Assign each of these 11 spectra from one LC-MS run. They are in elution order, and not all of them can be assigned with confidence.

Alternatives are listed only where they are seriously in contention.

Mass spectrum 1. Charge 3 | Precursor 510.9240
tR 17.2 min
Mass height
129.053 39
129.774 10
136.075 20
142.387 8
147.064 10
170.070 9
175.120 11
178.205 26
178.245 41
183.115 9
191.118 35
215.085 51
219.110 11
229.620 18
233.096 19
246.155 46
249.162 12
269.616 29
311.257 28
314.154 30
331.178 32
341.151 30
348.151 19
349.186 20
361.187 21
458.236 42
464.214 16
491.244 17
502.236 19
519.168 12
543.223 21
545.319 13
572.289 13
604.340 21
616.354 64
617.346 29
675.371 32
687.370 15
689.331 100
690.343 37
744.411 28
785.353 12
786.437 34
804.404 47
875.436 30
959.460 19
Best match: KPAATFIDDNPN[+0.9840]AR [favoured]
Observed mass: 1529.750 Da
Annotated peaks: {"175.120": "y1", "229.620": "y4^2", "246.155": "y2", "361.187": "y3", "458.236": "y4", "572.289": "y5", "616.354": "b6"}

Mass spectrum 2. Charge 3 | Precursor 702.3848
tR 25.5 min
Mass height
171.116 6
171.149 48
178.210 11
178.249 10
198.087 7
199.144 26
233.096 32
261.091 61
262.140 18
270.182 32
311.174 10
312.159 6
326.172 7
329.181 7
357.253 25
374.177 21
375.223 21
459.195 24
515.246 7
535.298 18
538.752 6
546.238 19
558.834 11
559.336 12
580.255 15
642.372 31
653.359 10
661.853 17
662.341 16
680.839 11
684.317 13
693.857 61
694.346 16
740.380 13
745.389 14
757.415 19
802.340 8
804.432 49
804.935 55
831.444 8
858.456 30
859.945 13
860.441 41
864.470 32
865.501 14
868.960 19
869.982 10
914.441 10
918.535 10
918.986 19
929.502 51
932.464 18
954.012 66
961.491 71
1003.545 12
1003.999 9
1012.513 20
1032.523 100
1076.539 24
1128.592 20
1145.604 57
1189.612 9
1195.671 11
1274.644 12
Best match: VVAVEPVESPVLSGGKPGPHK, carrying a sodium ion in place of a proton (+21.982 Da) at an undetermined site [uncertain]
Observed mass: 2104.133 Da
Annotated peaks: {"171.149": "a2", "199.144": "b2", "270.182": "b3", "326.172": "VEP internal", "535.298": "y5", "804.432": "y16^2", "804.935": "y16^2 isotope", "859.945": "y17-H2O^2", "860.441": "y17-NH3^2", "864.470": "y9", "868.960": "y17^2", "932.464": "b9", "954.012": "y19^2", "1003.545": "y20^2", "1128.592": "b11"}

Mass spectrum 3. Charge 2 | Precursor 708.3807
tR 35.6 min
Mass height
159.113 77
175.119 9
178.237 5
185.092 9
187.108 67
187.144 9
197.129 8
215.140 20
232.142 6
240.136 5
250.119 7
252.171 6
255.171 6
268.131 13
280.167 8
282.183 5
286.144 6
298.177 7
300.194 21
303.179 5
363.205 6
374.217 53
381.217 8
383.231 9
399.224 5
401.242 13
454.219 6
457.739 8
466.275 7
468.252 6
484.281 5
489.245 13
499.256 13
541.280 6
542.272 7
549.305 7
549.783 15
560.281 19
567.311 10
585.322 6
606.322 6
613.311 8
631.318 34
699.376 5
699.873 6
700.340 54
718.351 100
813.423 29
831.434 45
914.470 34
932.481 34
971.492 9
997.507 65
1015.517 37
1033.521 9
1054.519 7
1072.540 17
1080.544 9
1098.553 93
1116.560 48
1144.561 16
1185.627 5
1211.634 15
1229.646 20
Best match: SVITT[-18.0106]TISAADAAGR [uncertain] / SVITTT[-18.0106]ISAADAAGR [outside chance]
Observed mass: 1414.747 Da
Annotated peaks (first sequence): {"159.113": "a2", "175.119": "y1", "185.092": "TT[-18.0106] internal", "187.108": "b2", "187.144": "IT-CO internal", "197.129": "IT-H2O internal", "215.140": "IT internal", "232.142": "y2", "280.167": "ITT[-18.0106]-H2O internal", "282.183": "b3-H2O", "298.177": "ITT[-18.0106] internal", "300.194": "b3", "303.179": "y3", "374.217": "y4", "383.231": "b4-H2O", "399.224": "ITT[-18.0106]T internal", "401.242": "b4", "457.739": "y10-H2O^2", "466.275": "b5-H2O", "484.281": "b5", "489.245": "y5", "499.256": "y11-H2O^2", "542.272": "y6-H2O", "549.783": "y12-H2O^2", "560.281": "y6", "567.311": "b6-H2O", "585.322": "b6", "606.322": "y13-H2O^2", "613.311": "y7-H2O", "631.318": "y7", "699.376": "precursor-H2O^2", "699.873": "precursor-NH3^2", "700.340": "y8-H2O", "718.351": "y8", "813.423": "y9-H2O", "831.434": "y9", "914.470": "y10-H2O", "932.481": "y10", "997.507": "y11-H2O", "1015.517": "y11", "1098.553": "y12-H2O", "1116.560": "y12", "1211.634": "y13-H2O", "1229.646": "y13"}

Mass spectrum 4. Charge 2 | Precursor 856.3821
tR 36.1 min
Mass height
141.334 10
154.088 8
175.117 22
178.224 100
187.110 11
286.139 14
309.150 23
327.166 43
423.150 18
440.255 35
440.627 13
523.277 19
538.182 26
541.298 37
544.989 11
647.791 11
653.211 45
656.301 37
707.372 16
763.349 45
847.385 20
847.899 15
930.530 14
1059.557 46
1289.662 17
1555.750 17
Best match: GEVDDDEGGVPFLQGR + a sodium ion in place of a proton (+21.982 Da) (site open) [uncertain]
Observed mass: 1710.750 Da
Annotated peaks: {"175.117": "y1", "286.139": "b3", "423.150": "b4", "538.182": "b5", "653.211": "b6", "763.349": "y14^2", "847.385": "precursor-H2O^2", "930.530": "y9", "1059.557": "y10"}

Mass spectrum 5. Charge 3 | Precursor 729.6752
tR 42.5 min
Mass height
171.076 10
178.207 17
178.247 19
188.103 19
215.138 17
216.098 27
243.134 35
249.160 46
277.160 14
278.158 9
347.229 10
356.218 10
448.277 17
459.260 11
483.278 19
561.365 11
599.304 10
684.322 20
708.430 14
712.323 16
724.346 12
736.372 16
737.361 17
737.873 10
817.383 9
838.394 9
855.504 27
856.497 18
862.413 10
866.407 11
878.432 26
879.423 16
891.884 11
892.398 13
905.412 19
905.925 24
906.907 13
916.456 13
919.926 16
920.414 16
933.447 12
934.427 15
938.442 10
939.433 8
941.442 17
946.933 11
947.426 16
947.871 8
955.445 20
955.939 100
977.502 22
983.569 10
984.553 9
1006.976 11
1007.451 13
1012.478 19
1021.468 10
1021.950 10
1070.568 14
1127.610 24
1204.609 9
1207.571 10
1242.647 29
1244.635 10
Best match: YLTSALFDEQREEAYAMK and a sodium ion in place of a proton (+21.982 Da), position not fixed by the fragments [uncertain]
Observed mass: 2186.004 Da
Annotated peaks: {"249.160": "a2", "277.160": "b2", "278.158": "y2", "817.383": "y13-H2O^2", "838.394": "b14^2", "905.412": "y15^2", "919.926": "b15^2", "933.447": "b8", "946.933": "b16-NH3^2", "947.426": "y16-NH3^2", "955.445": "b16^2", "955.939": "y16^2", "1012.478": "y17^2"}

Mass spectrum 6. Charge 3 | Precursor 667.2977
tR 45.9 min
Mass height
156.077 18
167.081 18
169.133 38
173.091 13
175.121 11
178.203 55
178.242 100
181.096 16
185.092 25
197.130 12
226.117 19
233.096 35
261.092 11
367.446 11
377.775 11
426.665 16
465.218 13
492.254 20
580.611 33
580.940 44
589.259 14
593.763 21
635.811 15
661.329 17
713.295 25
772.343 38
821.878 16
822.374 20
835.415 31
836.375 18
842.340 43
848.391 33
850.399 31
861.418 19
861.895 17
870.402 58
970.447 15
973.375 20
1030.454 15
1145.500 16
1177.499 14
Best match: EMPVLEDAEIGATNPYGR + a calcium ion in place of two protons (+37.947 Da) (site open) [uncertain]
Observed mass: 1998.871 Da
Annotated peaks: {"175.121": "y1", "233.096": "a2", "261.092": "b2", "492.254": "y4", "593.763": "y11^2", "772.343": "y14^2", "821.878": "y15^2", "822.374": "y15^2 isotope", "835.415": "y8", "861.895": "y16-NH3^2", "870.402": "y16^2"}

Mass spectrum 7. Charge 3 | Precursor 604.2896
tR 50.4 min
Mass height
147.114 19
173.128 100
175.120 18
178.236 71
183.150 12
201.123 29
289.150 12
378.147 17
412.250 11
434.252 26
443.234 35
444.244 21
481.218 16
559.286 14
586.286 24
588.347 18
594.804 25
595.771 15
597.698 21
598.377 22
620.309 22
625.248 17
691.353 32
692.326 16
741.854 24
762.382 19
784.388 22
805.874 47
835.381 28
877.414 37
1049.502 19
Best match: SLEDSAPLVDAAADMGVK with a sodium ion in place of a proton (+21.982 Da); the site is not settled [probable]
Observed mass: 1809.847 Da
Annotated peaks: {"147.114": "y1", "173.128": "a2", "201.123": "b2", "434.252": "y4", "620.309": "y6", "625.248": "b6", "691.353": "y7", "762.382": "y8", "805.874": "y16^2", "835.381": "b8", "877.414": "y9", "1049.502": "b10"}

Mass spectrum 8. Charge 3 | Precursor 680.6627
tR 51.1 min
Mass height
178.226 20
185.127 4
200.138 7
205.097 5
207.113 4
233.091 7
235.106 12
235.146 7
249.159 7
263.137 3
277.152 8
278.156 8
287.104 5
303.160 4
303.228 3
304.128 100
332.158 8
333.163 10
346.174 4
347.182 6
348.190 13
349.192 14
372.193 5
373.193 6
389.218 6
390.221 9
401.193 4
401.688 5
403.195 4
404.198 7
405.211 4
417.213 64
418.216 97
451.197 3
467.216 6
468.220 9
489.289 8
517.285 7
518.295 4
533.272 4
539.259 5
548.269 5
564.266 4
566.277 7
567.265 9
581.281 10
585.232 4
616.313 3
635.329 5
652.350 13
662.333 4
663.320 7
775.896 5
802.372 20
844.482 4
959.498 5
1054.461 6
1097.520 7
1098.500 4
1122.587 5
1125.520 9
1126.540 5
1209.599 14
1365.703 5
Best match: AAAFESAVVEGALPGDWEAK + a sodium ion in place of a proton (+21.982 Da) (site open) [outside chance]
Observed mass: 2038.966 Da
Annotated peaks: {"200.138": "y2-H2O", "401.688": "y7^2", "533.272": "y4", "802.372": "y7", "1097.520": "a12", "1125.520": "b12"}

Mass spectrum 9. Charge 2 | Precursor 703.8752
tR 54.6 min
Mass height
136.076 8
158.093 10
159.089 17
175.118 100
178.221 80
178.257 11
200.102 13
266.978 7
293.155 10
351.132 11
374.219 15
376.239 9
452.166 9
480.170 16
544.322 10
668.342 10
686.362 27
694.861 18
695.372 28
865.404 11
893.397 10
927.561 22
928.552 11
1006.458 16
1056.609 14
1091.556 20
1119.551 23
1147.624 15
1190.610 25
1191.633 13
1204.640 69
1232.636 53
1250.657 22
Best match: AQEEWNILILR and a sodium ion in place of a proton (+21.982 Da), position not fixed by the fragments [probable]
Observed mass: 1405.736 Da
Annotated peaks: {"158.093": "y1-NH3", "159.089": "imm W", "175.118": "y1", "200.102": "b2", "351.132": "b3", "480.170": "b4", "668.342": "y10^2", "694.861": "precursor-H2O^2", "695.372": "precursor-NH3^2", "927.561": "y7", "1006.458": "b8", "1056.609": "y8", "1119.551": "b9", "1190.610": "y9-NH3", "1232.636": "b10"}

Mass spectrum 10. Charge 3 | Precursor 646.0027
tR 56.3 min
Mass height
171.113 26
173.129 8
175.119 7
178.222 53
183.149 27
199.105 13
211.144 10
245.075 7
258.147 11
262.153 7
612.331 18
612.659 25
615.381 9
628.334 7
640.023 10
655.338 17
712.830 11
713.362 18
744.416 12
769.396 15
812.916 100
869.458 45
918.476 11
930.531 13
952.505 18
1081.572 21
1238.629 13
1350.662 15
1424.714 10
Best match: TPISIDEVESVENILQK and a sodium ion in place of a proton (+21.982 Da), position not fixed by the fragments [probable]
Observed mass: 1934.986 Da
Annotated peaks: {"171.113": "a2", "183.149": "PI-CO internal", "199.105": "b2", "211.144": "PI internal", "258.147": "y2-NH3", "615.381": "y5", "655.338": "y11^2", "744.416": "y6", "769.396": "y13^2", "812.916": "y14^2", "869.458": "y15^2", "930.531": "y8", "1081.572": "y9", "1424.714": "y12"}

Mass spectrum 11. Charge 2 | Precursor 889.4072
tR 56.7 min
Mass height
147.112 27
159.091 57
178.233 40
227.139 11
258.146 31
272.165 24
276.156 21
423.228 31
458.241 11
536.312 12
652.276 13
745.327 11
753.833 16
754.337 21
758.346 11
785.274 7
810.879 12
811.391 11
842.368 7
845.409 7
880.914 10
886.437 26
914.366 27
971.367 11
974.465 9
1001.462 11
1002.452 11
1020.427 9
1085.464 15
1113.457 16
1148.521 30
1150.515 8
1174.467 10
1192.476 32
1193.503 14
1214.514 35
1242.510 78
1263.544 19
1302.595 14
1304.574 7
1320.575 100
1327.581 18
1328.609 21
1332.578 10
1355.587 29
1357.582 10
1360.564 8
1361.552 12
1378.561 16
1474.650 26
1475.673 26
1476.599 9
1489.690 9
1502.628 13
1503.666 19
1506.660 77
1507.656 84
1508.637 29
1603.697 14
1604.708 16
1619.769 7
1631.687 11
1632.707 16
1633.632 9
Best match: SAIWGDFDAQEIFEK with a sodium ion in place of a proton (+21.982 Da) (unlocalised) [probable]
Observed mass: 1776.800 Da
Annotated peaks: {"147.112": "y1", "159.091": "imm W", "258.146": "y2-H2O", "272.165": "b3", "276.156": "y2", "423.228": "y3", "458.241": "b4", "536.312": "y4", "652.276": "y11-NH3^2", "745.327": "y12-NH3^2", "753.833": "y12^2", "754.337": "y12^2 isotope", "914.366": "b8", "1001.462": "y8", "1085.464": "a10", "1113.457": "b10", "1148.521": "y9", "1214.514": "a11", "1242.510": "b11", "1263.544": "y10", "1320.575": "y11", "1355.587": "b12", "1502.628": "b13", "1506.660": "y12", "1507.656": "y12 isotope", "1603.697": "a14", "1604.708": "a14 isotope", "1631.687": "b14"}

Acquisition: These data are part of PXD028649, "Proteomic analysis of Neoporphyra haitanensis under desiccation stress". Material from Pyropia haitanensis was analysed. Recorded for this sample: material: thalli; treatment: desiccation to 5% relative water content. Proteins were digested with trypsin. Mass spectrometer: Orbitrap Fusion Lumos. Fragmentation method: HCD.